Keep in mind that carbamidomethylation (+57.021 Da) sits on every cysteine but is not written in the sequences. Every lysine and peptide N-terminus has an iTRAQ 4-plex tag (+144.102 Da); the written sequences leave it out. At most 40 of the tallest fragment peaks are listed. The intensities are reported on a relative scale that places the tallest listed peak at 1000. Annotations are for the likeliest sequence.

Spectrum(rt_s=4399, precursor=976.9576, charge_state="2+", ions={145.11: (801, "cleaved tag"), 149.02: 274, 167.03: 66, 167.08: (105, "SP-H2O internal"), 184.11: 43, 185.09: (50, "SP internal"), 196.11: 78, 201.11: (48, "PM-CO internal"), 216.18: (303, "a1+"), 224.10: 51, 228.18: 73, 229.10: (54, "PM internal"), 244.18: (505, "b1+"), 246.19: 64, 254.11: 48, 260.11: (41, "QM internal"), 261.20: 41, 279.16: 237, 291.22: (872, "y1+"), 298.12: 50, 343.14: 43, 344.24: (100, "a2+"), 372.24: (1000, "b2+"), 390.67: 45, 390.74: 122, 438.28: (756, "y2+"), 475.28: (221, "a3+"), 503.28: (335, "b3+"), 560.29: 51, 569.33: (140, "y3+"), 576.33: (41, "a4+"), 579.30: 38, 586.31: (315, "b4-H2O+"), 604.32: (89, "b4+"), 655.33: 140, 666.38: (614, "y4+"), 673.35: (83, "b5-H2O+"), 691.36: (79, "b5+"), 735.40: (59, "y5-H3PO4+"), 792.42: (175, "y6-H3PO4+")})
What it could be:
* VQMTSPSSTGS(ph)PMFK, probability 95%
Mods: phosphorylation on S11 | Elemental formula: C75[13C]6H134N19[15N]2O28PS2 | Monoisotopic mass: 1951.9028 Da | Mass error: -1.1 ppm | Intensity explained: 82% | Backbone bonds with an ion: 9 of 14 | Protein's organism: Homo sapiens | Residues the ladder does not order: P6-S11

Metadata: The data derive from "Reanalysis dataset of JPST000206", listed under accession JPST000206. Species sampled: Homo sapiens. Sample conditions: strain: HCT116; material: cells; extract: IMAC phosphopeptide enrichment; itraq mix: metastatic clone (116, 117) and non-metastatic parent clone (114, 115). The protease here was trypsin. Note that the instrument was LTQ Orbitrap Velos.